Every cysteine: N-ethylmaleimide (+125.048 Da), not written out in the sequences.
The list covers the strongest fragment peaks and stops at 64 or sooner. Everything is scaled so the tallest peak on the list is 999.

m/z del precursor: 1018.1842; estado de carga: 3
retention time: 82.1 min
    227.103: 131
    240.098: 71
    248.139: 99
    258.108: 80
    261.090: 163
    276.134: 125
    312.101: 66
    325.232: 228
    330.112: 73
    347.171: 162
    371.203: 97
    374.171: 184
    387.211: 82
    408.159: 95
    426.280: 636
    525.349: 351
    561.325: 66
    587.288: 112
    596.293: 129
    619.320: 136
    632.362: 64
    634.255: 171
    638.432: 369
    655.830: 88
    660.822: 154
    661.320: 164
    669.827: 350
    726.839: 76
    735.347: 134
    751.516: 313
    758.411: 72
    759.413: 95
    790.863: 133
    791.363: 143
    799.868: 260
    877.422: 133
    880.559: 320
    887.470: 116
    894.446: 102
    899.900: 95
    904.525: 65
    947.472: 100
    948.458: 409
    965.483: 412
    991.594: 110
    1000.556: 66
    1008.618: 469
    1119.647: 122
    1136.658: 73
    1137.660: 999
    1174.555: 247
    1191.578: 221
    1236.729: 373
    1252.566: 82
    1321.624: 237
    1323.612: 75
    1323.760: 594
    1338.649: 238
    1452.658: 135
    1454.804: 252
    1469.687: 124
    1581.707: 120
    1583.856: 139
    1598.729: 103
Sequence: QFAPIHAEAPEFMEMSVEQEILVTGIK(+8.01) (prob. 99%)
Mods: a heavy SILAC label on K27
Mass error: +4.3 ppm
Bond coverage: 18 of 26
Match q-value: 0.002
Ions assigned: 325.23 = y3 +GIK(+8.01) | 426.28 = y4 +T | 525.35 = y5 +V | 638.43 = y6 +L | 751.52 = y7 +I | 880.56 = y8 +E | 1008.62 = y9 +Q | 1137.66 = y10 +E | 1236.73 = y11 +V | 1323.76 = y12 +S | 1454.80 = y13 +M | 1583.86 = y14 +E | 276.13 = b2 +QF | 347.17 = b3 +A | 894.45 = b8 | 965.48 = b9 +A | 1191.58 = b11 +PE | 596.29 = b11^2+ | 1338.65 = b12 +F | 669.83 = b12^2+ | 1469.69 = b13 +M | 735.35 = b13^2+ | 1598.73 = b14 +E | 799.87 = b14^2+ | 991.59 = y9-NH3 | 1119.65 = y10-H2O | 877.42 = b8-NH3 | 947.47 = b9-H2O | 948.46 = b9-NH3 | 1174.56 = b11-NH3 | 587.29 = b11-H2O^2+ | 1321.62 = b12-NH3 | 660.82 = b12-H2O^2+ | 661.32 = b12-NH3^2+ | 1452.66 = b13-NH3 | 726.84 = b13-NH3^2+ | 1581.71 = b14-NH3 | 790.86 = b14-H2O^2+ | 899.90 = b16-H2O^2+ | 248.14 = a2 | 227.10 = int PE | 240.10 = int EQ-H2O | 258.11 = int EQ | 261.09 = int ME | 374.17 = int PEF | 408.16 = int EFM | 619.32 = int PIHAEA | 634.26 = int PEFME | 791.36 = b14-H2O^2+ isotope

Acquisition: The digesting enzyme was trypsin. Data were collected with HCD fragmentation on Q Exactive HF.